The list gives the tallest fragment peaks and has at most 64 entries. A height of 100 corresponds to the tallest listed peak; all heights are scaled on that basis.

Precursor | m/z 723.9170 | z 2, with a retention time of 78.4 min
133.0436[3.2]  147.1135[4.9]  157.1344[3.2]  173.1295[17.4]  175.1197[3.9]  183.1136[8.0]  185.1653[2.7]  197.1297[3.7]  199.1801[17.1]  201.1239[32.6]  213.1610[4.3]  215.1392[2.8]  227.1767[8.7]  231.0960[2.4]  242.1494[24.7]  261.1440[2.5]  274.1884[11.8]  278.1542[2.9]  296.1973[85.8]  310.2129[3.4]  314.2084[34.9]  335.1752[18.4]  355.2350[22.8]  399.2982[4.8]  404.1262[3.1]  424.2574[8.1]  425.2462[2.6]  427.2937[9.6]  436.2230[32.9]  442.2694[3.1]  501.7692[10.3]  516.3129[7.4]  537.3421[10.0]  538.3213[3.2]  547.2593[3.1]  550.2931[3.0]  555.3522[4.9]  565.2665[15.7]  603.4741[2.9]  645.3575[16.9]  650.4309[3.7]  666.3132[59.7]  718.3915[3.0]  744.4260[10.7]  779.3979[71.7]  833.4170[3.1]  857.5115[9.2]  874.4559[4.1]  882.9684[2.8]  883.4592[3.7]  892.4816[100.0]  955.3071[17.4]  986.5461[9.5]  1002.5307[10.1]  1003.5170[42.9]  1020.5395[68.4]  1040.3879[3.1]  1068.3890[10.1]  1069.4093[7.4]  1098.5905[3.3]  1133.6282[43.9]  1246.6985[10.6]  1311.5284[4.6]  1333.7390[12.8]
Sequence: LSLLQLITETGMK
Confidence: confident
Other possibilities: none in contention
Explained intensity: 83%
Source protein: Probable branched-chain-amino-acid aminotransferase (BruAb2_0299, Q579F2)
Position in protein: 219-231
Stretches of unproven order: none
Peak identities: [(147.1135, "y1"), (278.1542, "y2"), (335.1752, "y3"), (436.2230, "y4"), (565.2665, "y5"), (666.3132, "y6"), (779.3979, "y7"), (892.4816, "y8"), (1020.5395, "y9"), (1133.6282, "y10"), (1246.6985, "y11"), (1333.7390, "y12"), (201.1239, "b2"), (314.2084, "b3"), (427.2937, "b4"), (555.3522, "b5"), (547.2593, "y5-H2O"), (1002.5307, "y9-H2O"), (1003.5170, "y9-NH3"), (501.7692, "y9-H2O++"), (183.1136, "b2-H2O"), (296.1973, "b3-H2O"), (537.3421, "b5-H2O"), (538.3213, "b5-NH3"), (650.4309, "b6-H2O"), (173.1295, "a2"), (399.2982, "a4"), (197.1297, "IT-H2O internal"), (199.1801, "LL-CO internal"), (215.1392, "IT internal"), (227.1767, "LL internal"), (231.0960, "TE internal"), (242.1494, "LQ internal"), (355.2350, "LLQ internal"), (442.2694, "SLLQ internal")]

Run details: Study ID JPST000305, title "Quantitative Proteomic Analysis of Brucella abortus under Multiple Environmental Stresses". Biological source: Brucella abortus. Enzyme: trypsin. Instrument of acquisition: Q Exactive.